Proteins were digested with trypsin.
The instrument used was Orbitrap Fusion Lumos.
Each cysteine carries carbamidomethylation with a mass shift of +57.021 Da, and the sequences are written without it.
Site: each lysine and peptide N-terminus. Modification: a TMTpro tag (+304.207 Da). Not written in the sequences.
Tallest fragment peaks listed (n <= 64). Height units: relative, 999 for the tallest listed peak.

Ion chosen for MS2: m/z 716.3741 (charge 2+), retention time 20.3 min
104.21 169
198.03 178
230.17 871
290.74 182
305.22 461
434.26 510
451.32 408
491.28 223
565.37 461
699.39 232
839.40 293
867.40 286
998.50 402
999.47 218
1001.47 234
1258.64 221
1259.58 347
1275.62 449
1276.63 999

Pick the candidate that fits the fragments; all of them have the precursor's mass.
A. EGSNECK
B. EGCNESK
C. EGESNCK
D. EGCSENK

D fits best. Match counts for b and y ions: 4 for A, 4 for B, 4 for C and 6 for D.

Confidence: 98%
Identified fragments:
cleaved tag	305.22
b1	434.26
y1	451.32
b2	491.28
y2	565.37
a5	839.40
b5	867.40
y6	998.50